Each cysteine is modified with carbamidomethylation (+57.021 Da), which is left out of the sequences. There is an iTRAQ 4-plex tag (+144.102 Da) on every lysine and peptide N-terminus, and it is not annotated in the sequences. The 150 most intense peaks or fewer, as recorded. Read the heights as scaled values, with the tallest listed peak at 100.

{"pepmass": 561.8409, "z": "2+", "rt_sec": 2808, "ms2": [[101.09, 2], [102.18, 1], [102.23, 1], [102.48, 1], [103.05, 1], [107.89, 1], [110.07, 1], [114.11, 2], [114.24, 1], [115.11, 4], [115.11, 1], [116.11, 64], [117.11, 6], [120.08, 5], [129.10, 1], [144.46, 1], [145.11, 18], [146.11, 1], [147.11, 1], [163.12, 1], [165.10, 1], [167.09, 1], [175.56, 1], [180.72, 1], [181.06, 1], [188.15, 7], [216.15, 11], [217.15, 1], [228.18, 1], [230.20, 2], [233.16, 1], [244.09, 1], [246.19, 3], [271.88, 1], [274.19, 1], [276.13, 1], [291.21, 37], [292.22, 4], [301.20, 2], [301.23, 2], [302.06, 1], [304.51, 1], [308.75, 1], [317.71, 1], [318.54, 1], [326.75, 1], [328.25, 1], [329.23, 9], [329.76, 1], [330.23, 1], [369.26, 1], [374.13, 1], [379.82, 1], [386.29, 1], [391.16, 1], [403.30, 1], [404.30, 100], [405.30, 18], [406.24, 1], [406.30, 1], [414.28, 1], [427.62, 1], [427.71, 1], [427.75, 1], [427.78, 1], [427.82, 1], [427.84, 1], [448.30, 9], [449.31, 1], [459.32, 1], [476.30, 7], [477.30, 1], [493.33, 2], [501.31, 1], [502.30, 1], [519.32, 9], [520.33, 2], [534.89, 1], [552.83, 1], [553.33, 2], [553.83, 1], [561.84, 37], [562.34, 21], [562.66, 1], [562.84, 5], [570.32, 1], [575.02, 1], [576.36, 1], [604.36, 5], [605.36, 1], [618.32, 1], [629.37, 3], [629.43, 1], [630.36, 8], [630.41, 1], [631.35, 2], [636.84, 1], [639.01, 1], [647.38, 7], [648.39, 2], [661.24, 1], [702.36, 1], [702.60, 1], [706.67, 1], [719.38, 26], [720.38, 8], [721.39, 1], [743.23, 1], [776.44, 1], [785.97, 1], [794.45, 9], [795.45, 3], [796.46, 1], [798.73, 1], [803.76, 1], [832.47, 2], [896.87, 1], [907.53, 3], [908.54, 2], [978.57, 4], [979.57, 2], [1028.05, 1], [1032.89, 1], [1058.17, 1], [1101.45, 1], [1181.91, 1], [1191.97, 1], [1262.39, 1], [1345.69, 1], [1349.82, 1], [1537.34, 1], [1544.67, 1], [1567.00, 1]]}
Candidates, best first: {"ALFQDIK": 0.99}
PTMs: only the fixed ones
Molecular formula: C47[13C]6H87N11[15N]2O13
Precursor error: -1.4 ppm
Backbone bonds with an ion: 6 of 6
Protein: Ferritin light chain (FTL, P02792)
Protein positions: 77-83
Protein's organism: Homo sapiens
Precursor neutral mass: 1121.667 Da
Stretches of unproven order: none
Ion assignments: 291.21 y(1); 404.30 y(2); 519.32 y(3); 647.38 y(4); 794.45 y(5); 907.53 y(6); 216.15 b(1); 329.23 b(2); 476.30 b(3); 604.36 b(4); 719.38 b(5); 832.47 b(6); 274.19 y(1)-NH3; 386.29 y(2)-H2O; 501.31 y(3)-H2O; 502.30 y(3)-NH3; 629.37 y(4)-H2O; 630.36 y(4)-NH3; 776.44 y(5)-H2O; 702.36 b(5)-NH3; 188.15 a(1); 301.23 a(2); 448.30 a(3); 576.36 a(4); 552.83 precursor-H2O^2+; 553.33 precursor-NH3^2+; 561.84 precursor^2+; 244.09 internal QD; 276.13 internal FQ; 391.16 internal FQD; 120.08 Imm-F; 145.11 tag ion; 114.11 reporter ion; 115.11 reporter ion; 115.11 reporter ion; 116.11 reporter ion; 117.11 reporter ion; 146.11 tag ion isotope; 217.15 b(1) isotope; 292.22 y(1) isotope; 330.23 b(2) isotope; 405.30 y(2) isotope; 406.30 y(2) 2nd isotope; 449.31 a(3) isotope; 477.30 b(3) isotope; 520.33 y(3) isotope; 553.83 precursor-NH3^2+ isotope; 562.34 precursor^2+ isotope; 562.84 precursor^2+ 2nd isotope; 605.36 b(4) isotope; 631.35 y(4)-NH3 isotope; 648.39 y(4) isotope; 720.38 b(5) isotope; 721.39 b(5) 2nd isotope; 795.45 y(5) isotope; 796.46 y(5) 2nd isotope; 908.54 y(6) isotope

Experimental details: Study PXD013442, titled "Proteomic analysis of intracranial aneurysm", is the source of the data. The biological source of the sample is Homo sapiens. Experimental condition: material: brain vessel tissue; groups in itraq mix: control and three intracranial aneurysm subgroups (pooled). The protease used was trypsin. Instrument and fragmentation method: LTQ Orbitrap, HCD.